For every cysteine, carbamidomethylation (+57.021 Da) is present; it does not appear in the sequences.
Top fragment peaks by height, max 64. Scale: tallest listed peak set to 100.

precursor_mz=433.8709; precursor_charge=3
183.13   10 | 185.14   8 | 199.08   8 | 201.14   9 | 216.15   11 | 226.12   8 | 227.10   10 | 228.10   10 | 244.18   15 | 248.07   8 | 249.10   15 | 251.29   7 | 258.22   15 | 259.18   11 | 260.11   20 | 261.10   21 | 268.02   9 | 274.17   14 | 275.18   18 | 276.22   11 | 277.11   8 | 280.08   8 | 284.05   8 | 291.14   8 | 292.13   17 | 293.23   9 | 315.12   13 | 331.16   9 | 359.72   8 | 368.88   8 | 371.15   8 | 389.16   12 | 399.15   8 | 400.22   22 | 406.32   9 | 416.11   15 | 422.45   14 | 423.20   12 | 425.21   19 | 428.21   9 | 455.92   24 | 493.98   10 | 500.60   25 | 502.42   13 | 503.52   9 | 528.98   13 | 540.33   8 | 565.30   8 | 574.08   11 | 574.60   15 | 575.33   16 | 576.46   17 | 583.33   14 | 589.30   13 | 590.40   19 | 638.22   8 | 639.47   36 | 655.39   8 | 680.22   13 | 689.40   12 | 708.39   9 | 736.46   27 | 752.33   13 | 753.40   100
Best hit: NEGAECHLELK
Probability: 99%
Mods: only the fixed ones; Elemental formula: C53H86N16O20S; Bond coverage: 7 of 10; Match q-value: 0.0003; From protein: PHD finger protein 3 (Phf3, B2RQG2); Residues: 355-365; Neutral mass: 1298.591 Da
Annotated peaks: 639.47 y5, 500.60 y8²⁺, 260.11 y2, 244.18 b2, 502.42 y4, 528.98 y9²⁺, 389.16 y3, 216.15 a2, 428.21 prec-H2O³⁺, 331.16 b6²⁺, 226.12 b2-H2O, 251.29 b5²⁺

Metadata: The sample under study is from Mus musculus. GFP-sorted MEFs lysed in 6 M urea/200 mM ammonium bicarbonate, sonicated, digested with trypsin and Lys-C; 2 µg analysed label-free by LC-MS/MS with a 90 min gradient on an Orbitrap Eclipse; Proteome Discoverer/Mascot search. Sample details: material: oncogene-expressing (E1A, HRas G12V) mouse embryonic fibroblasts; genotype: control shRNA (Renilla); medium: DMEM with 10% FBS. Protein cleavage by trypsin. Fragmentation by HCD; spectra measured on Orbitrap Eclipse. Expect fragment mass errors of up to 0.5 m/z.